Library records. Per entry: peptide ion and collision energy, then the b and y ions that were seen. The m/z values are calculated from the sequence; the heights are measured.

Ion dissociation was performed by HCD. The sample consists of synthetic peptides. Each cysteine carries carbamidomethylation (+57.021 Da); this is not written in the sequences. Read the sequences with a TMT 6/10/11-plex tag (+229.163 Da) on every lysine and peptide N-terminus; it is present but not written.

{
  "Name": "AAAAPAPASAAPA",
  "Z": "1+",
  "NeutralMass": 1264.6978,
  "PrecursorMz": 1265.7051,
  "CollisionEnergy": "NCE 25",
  "mass": [258.145, 301.207, 372.244, 443.282, 514.319, 611.371, 655.341, 752.394, 779.461, 823.431, 894.468, 937.530, 965.505, 1008.568, 1176.657],
  "y": [10, 20, 40, 110, 560, 90, 10, 1000, 90, 80, 10, 220, 20, 670, 60],
  "assignment": ["y(3)", "b(1)", "b(2)", "b(3)", "b(4)", "b(5)", "y(8)", "y(9)", "b(7)", "y(10)", "y(11)", "b(9)", "y(12)", "b(10)", "b(12)"]
}

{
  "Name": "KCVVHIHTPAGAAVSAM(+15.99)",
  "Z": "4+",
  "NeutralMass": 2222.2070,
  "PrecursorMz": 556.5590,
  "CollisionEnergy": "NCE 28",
  "mass": [166.053, 237.090, 324.122, 423.191, 444.937, 478.620, 534.650, 541.831, 553.657, 577.336, 598.373, 601.015, 634.038, 663.049, 666.902, 686.728, 717.426, 865.500, 901.019],
  "y": [636, 221, 117, 13, 26, 91, 65, 65, 117, 636, 52, 1000, 156, 130, 65, 13, 117, 39, 104],
  "assignment": ["y(1)", "y(2)", "y(3)", "y(4)", "b(7)^3+", "b(8)^3+", "b(10)^3+", "b(5)^2+", "b(11)^3+", "b(12)^3+", "b(6)^2+", "b(13)^3+", "b(14)^3+", "b(15)^3+", "b(7)^2+", "b(16)^3+", "b(8)^2+", "b(12)^2+", "b(13)^2+"]
}

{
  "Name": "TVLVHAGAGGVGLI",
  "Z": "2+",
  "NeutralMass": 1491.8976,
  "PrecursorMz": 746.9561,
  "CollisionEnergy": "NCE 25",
  "mass": [245.186, 401.276, 430.286, 454.282, 489.800, 515.319, 518.311, 543.370, 546.822, 596.356, 624.867, 642.439, 681.409, 714.414, 779.498, 850.535, 851.473, 907.556, 950.542, 978.593, 1092.636],
  "y": [10, 10, 20, 20, 80, 30, 80, 30, 290, 640, 680, 90, 1000, 50, 100, 70, 40, 20, 10, 50, 10],
  "assignment": ["y(2)", "y(4)", "b(2)", "b(7)^2+", "b(8)^2+", "y(6)", "b(9)^2+", "b(3)", "b(10)^2+", "b(11)^2+", "b(12)^2+", "b(4)", "b(13)^2+", "y(9)", "b(5)", "b(6)", "y(10)", "b(7)", "y(11)", "b(8)", "b(10)"]
}

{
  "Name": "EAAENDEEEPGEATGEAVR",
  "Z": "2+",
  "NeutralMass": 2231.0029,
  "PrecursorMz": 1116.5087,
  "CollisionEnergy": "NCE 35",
  "mass": [175.119, 274.187, 345.224, 359.213, 430.250, 474.267, 501.287, 531.289, 630.330, 632.336, 703.373, 744.373, 832.416, 859.399, 889.437, 986.490, 988.442, 1115.533, 1244.575, 1246.527, 1343.580, 1373.618, 1400.601, 1488.645, 1529.644, 1600.681, 1602.688, 1701.729, 1731.730, 1802.767, 1873.805, 1887.793, 1958.830],
  "y": [290, 40, 200, 480, 350, 30, 300, 80, 320, 80, 300, 140, 30, 540, 50, 1000, 220, 240, 160, 590, 10, 420, 30, 100, 90, 30, 170, 10, 100, 120, 150, 20, 20],
  "assignment": ["y(1)", "y(2)", "y(3)", "b(1)", "b(2)", "y(4)", "b(3)", "y(5)", "b(4)", "y(6)", "y(7)", "b(5)", "y(8)", "b(6)", "y(9)", "y(10)", "b(7)", "y(11)", "y(12)", "b(9)", "b(10)", "y(13)", "b(11)", "y(14)", "b(12)", "b(13)", "y(15)", "b(14)", "y(16)", "y(17)", "y(18)", "b(16)", "b(17)"]
}

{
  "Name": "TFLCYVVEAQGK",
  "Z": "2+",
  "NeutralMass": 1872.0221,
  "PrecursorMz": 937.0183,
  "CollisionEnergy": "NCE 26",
  "mass": [331.218, 376.276, 433.297, 478.286, 561.356, 591.370, 632.393, 751.401, 761.435, 860.504, 914.464, 959.572, 1013.533, 1112.601, 1122.636, 1241.644, 1282.666, 1312.681, 1395.750, 1440.740, 1497.761, 1542.819],
  "y": [590, 250, 760, 520, 580, 750, 1000, 620, 810, 920, 730, 650, 970, 670, 560, 700, 740, 370, 410, 330, 140, 390],
  "assignment": ["b(1)", "y(1)", "y(2)", "b(2)", "y(3)", "b(3)", "y(4)", "b(4)", "y(5)", "y(6)", "b(5)", "y(7)", "b(6)", "b(7)", "y(8)", "b(8)", "y(9)", "b(9)", "y(10)", "b(10)", "b(11)", "y(11)"]
}

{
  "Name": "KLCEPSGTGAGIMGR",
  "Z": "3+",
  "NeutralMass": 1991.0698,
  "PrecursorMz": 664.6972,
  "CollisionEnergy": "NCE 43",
  "mass": [175.119, 232.140, 294.218, 350.760, 363.181, 430.775, 476.265, 495.296, 533.286, 543.823, 587.339, 587.428, 604.324, 615.849, 661.345, 666.373, 694.884, 700.512, 730.403, 758.913, 762.393, 819.414, 860.543, 906.446, 909.486, 989.585, 1003.499, 1132.542, 1292.572, 1405.656],
  "y": [1000, 230, 520, 400, 220, 860, 70, 740, 290, 220, 230, 310, 130, 270, 480, 170, 510, 80, 190, 400, 130, 320, 60, 350, 70, 140, 840, 70, 80, 90],
  "assignment": ["y(1)", "y(2)", "b(1)^2+", "b(2)^2+", "y(3)", "b(3)^2+", "y(4)", "b(4)^2+", "y(5)", "b(5)^2+", "b(6)^2+", "b(1)", "y(6)", "b(7)^2+", "y(7)", "b(8)^2+", "b(9)^2+", "b(2)", "b(10)^2+", "b(11)^2+", "y(8)", "y(9)", "b(3)", "y(10)", "b(14)^2+", "b(4)", "y(11)", "y(12)", "y(13)", "y(14)"]
}

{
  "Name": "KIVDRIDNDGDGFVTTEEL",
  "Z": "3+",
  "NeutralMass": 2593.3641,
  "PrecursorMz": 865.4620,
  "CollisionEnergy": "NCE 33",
  "mass": [132.102, 261.145, 294.218, 390.187, 400.294, 457.807, 535.858, 587.428, 649.913, 706.935, 764.448, 792.959, 850.473, 878.983, 914.608, 952.518, 1002.052, 1052.576, 1103.099, 1167.621],
  "y": [129, 65, 48, 32, 16, 48, 32, 145, 371, 81, 532, 32, 645, 548, 113, 1000, 355, 129, 48, 113],
  "assignment": ["y(1)", "y(2)", "b(1)^2+", "y(3)", "b(3)^2+", "b(4)^2+", "b(5)^2+", "b(1)", "b(7)^2+", "b(8)^2+", "b(9)^2+", "b(10)^2+", "b(11)^2+", "b(12)^2+", "b(4)", "b(13)^2+", "b(14)^2+", "b(15)^2+", "b(16)^2+", "b(17)^2+"]
}

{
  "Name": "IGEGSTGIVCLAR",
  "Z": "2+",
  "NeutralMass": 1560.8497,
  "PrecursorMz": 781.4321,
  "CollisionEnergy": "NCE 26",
  "mass": [175.119, 246.156, 343.254, 359.240, 400.276, 519.271, 529.318, 586.340, 618.339, 673.372, 774.419, 788.445, 831.441, 889.492, 944.525, 976.524, 1033.546, 1043.593, 1162.589, 1203.624, 1219.610, 1316.708, 1387.745],
  "y": [380, 60, 750, 50, 160, 80, 580, 100, 80, 80, 220, 170, 150, 110, 280, 110, 580, 370, 150, 200, 1000, 130, 340],
  "assignment": ["y(1)", "y(2)", "b(1)", "y(3)", "b(2)", "y(4)", "b(3)", "b(4)", "y(5)", "b(5)", "b(6)", "y(7)", "b(7)", "y(8)", "b(8)", "y(9)", "y(10)", "b(9)", "y(11)", "b(10)", "y(12)", "b(11)", "b(12)"]
}

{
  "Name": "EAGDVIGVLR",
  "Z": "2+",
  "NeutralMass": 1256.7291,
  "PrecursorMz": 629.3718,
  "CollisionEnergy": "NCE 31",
  "mass": [175.119, 288.203, 359.213, 387.271, 430.250, 444.293, 487.271, 557.377, 602.298, 656.445, 701.367, 771.472, 814.451, 828.494, 871.472, 899.531, 970.541, 1083.625],
  "y": [480, 40, 320, 20, 100, 60, 40, 70, 1000, 890, 450, 40, 250, 180, 640, 450, 420, 250],
  "assignment": ["y(1)", "y(2)", "b(1)", "y(3)", "b(2)", "y(4)", "b(3)", "y(5)", "b(4)", "y(6)", "b(5)", "y(7)", "b(6)", "y(8)", "b(7)", "y(9)", "b(8)", "b(9)"]
}

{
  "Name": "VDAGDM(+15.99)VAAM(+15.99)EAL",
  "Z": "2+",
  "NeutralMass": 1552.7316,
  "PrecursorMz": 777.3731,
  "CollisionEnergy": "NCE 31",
  "mass": [132.102, 203.139, 329.239, 332.182, 444.266, 479.217, 515.303, 550.254, 572.324, 687.351, 834.386, 933.455, 1004.492, 1075.529, 1222.565],
  "y": [127, 64, 79, 48, 111, 95, 79, 48, 48, 445, 921, 778, 1000, 778, 79],
  "assignment": ["y(1)", "y(2)", "b(1)", "y(3)", "b(2)", "y(4)", "b(3)", "y(5)", "b(4)", "b(5)", "b(6)", "b(7)", "b(8)", "b(9)", "b(10)"]
}

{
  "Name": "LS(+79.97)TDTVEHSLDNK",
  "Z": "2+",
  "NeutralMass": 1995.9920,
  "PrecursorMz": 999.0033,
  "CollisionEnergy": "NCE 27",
  "mass": [343.254, 376.276, 490.319, 510.253, 605.346, 611.300, 718.430, 726.327, 744.381, 805.462, 827.375, 827.880, 926.443, 942.521, 1055.486, 1071.563, 1170.632, 1192.545, 1271.679, 1386.706, 1487.754, 1507.688],
  "y": [200, 130, 1000, 110, 130, 40, 90, 300, 10, 190, 30, 40, 50, 300, 110, 150, 40, 40, 180, 40, 60, 90],
  "assignment": ["b(1)", "y(1)", "y(2)", "b(2)", "y(3)", "b(3)", "y(4)", "b(4)", "y(11)^2+", "y(5)", "b(5)", "y(12)^2+", "b(6)", "y(6)", "b(7)", "y(7)", "y(8)", "b(8)", "y(9)", "y(10)", "y(11)", "b(11)"]
}

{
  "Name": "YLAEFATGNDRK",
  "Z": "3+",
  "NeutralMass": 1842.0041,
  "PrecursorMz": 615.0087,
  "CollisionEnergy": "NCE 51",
  "mass": [266.692, 376.276, 393.234, 409.738, 506.318, 532.377, 569.314, 577.355, 669.354, 706.397, 818.468, 853.466, 919.516, 924.503, 990.553, 1137.621, 1266.664, 1337.701],
  "y": [120, 510, 1000, 10, 790, 140, 10, 690, 10, 780, 30, 110, 30, 30, 30, 30, 10, 10],
  "assignment": ["y(2)^2+", "y(1)", "b(1)", "y(5)^2+", "b(2)", "y(2)", "y(8)^2+", "b(3)", "y(10)^2+", "b(4)", "y(5)", "b(5)", "y(6)", "b(6)", "y(7)", "y(8)", "y(9)", "y(10)"]
}

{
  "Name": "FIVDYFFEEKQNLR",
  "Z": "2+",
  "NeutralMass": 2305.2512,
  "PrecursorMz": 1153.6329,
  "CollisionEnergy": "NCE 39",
  "mass": [175.119, 288.203, 377.239, 402.246, 490.323, 530.305, 589.391, 704.418, 720.396, 801.927, 867.481, 887.562, 953.014, 1010.035, 1014.550, 1016.605, 1066.577, 1145.648, 1161.618, 1290.661, 1292.716, 1419.703, 1439.784, 1602.848, 1717.875],
  "y": [170, 60, 1000, 60, 630, 60, 230, 780, 20, 200, 140, 230, 20, 50, 100, 120, 50, 240, 20, 40, 100, 20, 50, 130, 40],
  "assignment": ["y(1)", "y(2)", "b(1)", "y(3)", "b(2)", "y(4)", "b(3)", "b(4)", "y(9)^2+", "y(10)^2+", "b(5)", "y(5)", "b(11)^2+", "b(12)^2+", "b(6)", "y(6)", "b(13)^2+", "y(7)", "b(7)", "b(8)", "y(8)", "b(9)", "y(9)", "y(10)", "y(11)"]
}

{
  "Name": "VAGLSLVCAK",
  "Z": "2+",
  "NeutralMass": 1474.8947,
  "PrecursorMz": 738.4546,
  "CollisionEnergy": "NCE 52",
  "mass": [329.239, 376.276, 400.276, 447.313, 457.297, 570.381, 607.344, 657.413, 706.412, 770.497],
  "y": [1000, 240, 550, 110, 800, 370, 100, 320, 30, 50],
  "assignment": ["b(1)", "y(1)", "b(2)", "y(2)", "b(3)", "b(4)", "y(3)", "b(5)", "y(4)", "b(6)"]
}